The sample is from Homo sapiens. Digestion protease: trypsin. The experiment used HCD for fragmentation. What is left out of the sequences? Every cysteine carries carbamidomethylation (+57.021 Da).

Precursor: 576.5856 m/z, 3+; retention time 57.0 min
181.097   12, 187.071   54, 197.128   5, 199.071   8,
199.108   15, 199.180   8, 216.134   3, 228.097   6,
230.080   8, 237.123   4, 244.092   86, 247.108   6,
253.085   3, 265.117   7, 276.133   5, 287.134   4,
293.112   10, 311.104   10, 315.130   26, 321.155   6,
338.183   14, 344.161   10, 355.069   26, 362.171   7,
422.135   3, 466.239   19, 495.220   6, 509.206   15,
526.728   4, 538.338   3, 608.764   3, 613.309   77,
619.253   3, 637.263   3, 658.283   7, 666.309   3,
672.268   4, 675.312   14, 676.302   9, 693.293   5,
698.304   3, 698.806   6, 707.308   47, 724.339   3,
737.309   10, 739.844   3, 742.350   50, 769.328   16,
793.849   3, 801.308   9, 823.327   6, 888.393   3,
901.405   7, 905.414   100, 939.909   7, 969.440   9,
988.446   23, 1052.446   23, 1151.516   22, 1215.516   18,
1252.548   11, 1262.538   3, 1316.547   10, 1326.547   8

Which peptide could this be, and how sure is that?
1. DAGAPTYM(ox)YEFQYR	firm, 99%

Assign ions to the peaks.
int. PT-H2O at 181.097; b2 at 187.071; int. PT at 199.108; int. TY-CO at 237.123; b3 at 244.092; int. TY-H2O at 247.108; int. TY at 265.117; int. FQ at 276.133; a4 at 287.134; int. YE at 293.112; int. YM(ox) at 311.104; b4 at 315.130; y2-NH3 at 321.155; y2 at 338.183; int. PTY-H2O at 344.161; int. PTY at 362.171; y3 at 466.239; b6-H2O at 495.220; int. PTYM(ox) at 509.206; y7²⁺ at 526.728; y4 at 613.309; b7-H2O at 658.283; int. PTYM(ox)Y at 672.268; y10-CH4SO²⁺ at 675.312; y10-H2O²⁺ at 698.304; y10²⁺ at 707.308; y5-H2O at 724.339; y5 at 742.350; int. PTYM(ox)YE at 801.308; b8 at 823.327; y6-NH3 at 888.393; y6 at 905.414; y7-CH4SO at 988.446; y7 at 1052.446; y8-CH4SO at 1151.516; y8 at 1215.516; y9 at 1316.547

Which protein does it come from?
Liver carboxylesterase 1 (CES1, P23141), residues 439 to 452.

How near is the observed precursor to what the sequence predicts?
Error in ppm: +3.0 (calculated m/z 576.5839).